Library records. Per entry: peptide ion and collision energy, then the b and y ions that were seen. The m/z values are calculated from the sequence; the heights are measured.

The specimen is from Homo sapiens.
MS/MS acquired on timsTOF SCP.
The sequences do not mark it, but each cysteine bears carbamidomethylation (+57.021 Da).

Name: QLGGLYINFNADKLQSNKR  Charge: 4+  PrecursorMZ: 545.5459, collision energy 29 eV
356.193, 90 = b4; 417.257, 81 = y3; 469.277, 93 = b5
504.289, 58 = y4; 530.299, 100 = y9(2+); 587.320, 95 = y10(2+)
632.347, 65 = y5; 717.872, 98 = b13(2+); 717.876, 79 = y12(2+)
745.424, 81 = b7

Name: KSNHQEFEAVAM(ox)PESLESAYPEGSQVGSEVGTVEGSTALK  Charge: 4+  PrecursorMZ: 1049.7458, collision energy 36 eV
519.314, 79 = y5; 576.335, 100 = y6; 694.817, 86 = b12(2+)
705.378, 26 = y7; 804.446, 51 = y8; 905.494, 23 = y9
962.515, 99 = y10; 966.481, 85 = y20(2+); 1051.478, 95 = b19(2+)

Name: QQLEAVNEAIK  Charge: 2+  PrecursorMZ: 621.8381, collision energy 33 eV
331.234, 69 = y3; 570.288, 47 = b5; 574.320, 56 = y5
669.357, 48 = b6; 673.388, 55 = y6; 744.425, 78 = y7
873.468, 100 = y8; 912.442, 83 = b8; 986.552, 37 = y9

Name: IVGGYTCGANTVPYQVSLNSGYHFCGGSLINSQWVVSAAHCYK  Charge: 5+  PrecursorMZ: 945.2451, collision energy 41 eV
327.203, 64 = b4; 591.314, 42 = b6; 607.266, 100 = y4
678.303, 74 = y5; 749.340, 37 = y6; 808.366, 55 = b8
831.906, 78 = y14(2+); 836.372, 32 = y7; 879.403, 44 = b9
935.440, 42 = y8; 993.446, 41 = b10; 1094.494, 70 = b11
1193.562, 19 = b12

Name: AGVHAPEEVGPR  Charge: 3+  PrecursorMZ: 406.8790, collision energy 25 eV
329.193, 41 = y3; 365.193, 47 = b4; 428.262, 53 = y4
436.230, 100 = b5; 474.233, 64 = b10(2+); 533.283, 56 = b6
557.304, 60 = y5; 662.326, 41 = b7; 791.368, 40 = b8
854.437, 32 = y8

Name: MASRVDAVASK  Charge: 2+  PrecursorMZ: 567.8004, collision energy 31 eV
234.145, 63 = y2; 404.250, 78 = y4; 446.218, 67 = b4
475.287, 71 = y5; 545.286, 100 = b5; 660.313, 72 = b6
731.350, 46 = b7; 830.419, 55 = b8; 901.456, 72 = b9
932.516, 37 = y9; 988.488, 37 = b10

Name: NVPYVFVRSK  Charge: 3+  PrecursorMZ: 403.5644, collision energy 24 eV
390.246, 39 = y3; 449.761, 3 = y7(2+); 489.314, 28 = y4
498.287, 87 = y8(2+); 573.303, 3 = b5; 636.383, 43 = y5
735.451, 100 = y6; 898.515, 20 = y7

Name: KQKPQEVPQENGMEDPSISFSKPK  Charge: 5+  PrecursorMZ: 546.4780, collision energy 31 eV
244.166, 38 = y2; 305.687, 37 = b5(2+); 372.261, 37 = y3
385.256, 3 = b3; 419.743, 100 = b7(2+); 459.293, 41 = y4
468.269, 28 = b8(2+); 495.785, 68 = y9(2+); 532.298, 43 = b9(2+)
596.820, 30 = b10(2+); 606.361, 24 = y5; 653.841, 34 = b11(2+)
682.352, 32 = b12(2+); 683.340, 31 = y12(2+); 693.393, 39 = y6
739.410, 21 = b6; 806.477, 14 = y7; 838.478, 3 = b7
869.907, 30 = b15(2+); 893.509, 20 = y8; 935.531, 31 = b8
990.562, 9 = y9; 1105.589, 20 = y10

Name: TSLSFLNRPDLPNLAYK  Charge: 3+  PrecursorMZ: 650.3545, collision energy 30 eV
302.171, 29 = b3; 310.176, 66 = y2; 381.213, 24 = y3
389.203, 36 = b4; 460.253, 88 = b8(2+); 494.297, 50 = y4
515.782, 74 = y9(2+); 536.271, 53 = b5; 593.833, 53 = y10(2+)
650.854, 42 = y11(2+); 705.393, 26 = y6; 707.396, 64 = y12(2+)
780.930, 78 = y13(2+); 818.477, 32 = y7; 824.446, 100 = y14(2+)
880.988, 79 = y15(2+); 924.504, 56 = y16(2+); 1030.557, 28 = y9

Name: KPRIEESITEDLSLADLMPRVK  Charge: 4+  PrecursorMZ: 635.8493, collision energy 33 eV
402.282, 46 = y3; 499.335, 78 = y4; 527.798, 57 = b9(2+)
621.866, 100 = y11(2+); 630.376, 55 = y5; 649.833, 63 = b11(2+)
679.379, 91 = y12(2+); 858.487, 64 = y7; 929.524, 63 = y8
1129.640, 53 = y10

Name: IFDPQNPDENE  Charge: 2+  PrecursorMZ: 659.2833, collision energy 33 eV
261.160, 34 = b2; 262.103, 71 = y2; 376.187, 32 = b3
473.239, 39 = b4; 601.298, 79 = b5; 603.226, 100 = y5
715.341, 53 = b6; 717.269, 29 = y6; 942.380, 49 = y8
1056.463, 42 = b9; 1057.407, 50 = y9; 1170.506, 76 = b10

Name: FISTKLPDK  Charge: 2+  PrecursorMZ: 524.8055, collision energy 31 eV
261.160, 58 = b2; 262.140, 100 = y2; 359.193, 67 = y3
472.277, 74 = y4; 577.334, 38 = b5; 600.372, 21 = y5
690.419, 33 = b6; 701.419, 53 = y6; 787.471, 67 = b7
788.451, 53 = y7; 901.535, 38 = y8

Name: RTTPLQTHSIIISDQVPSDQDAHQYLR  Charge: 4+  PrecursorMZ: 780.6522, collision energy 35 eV
358.696, 41 = y5(2+); 451.266, 36 = y3; 456.257, 23 = b4
468.257, 48 = b8(2+); 511.773, 100 = b9(2+); 515.757, 63 = y8(2+)
568.315, 49 = b10(2+); 579.325, 68 = y4; 624.857, 42 = b11(2+)
665.313, 48 = y11(2+); 681.399, 14 = b12(2+); 697.399, 62 = b6
716.384, 42 = y5; 724.915, 48 = b13(2+); 782.428, 56 = b14(2+)
798.447, 24 = b7; 846.457, 43 = b15(2+); 879.906, 43 = y15(2+)
895.992, 70 = b16(2+); 936.448, 32 = y16(2+); 992.990, 39 = y17(2+)
1093.048, 59 = y19(2+); 1145.533, 20 = y9; 1329.618, 34 = y11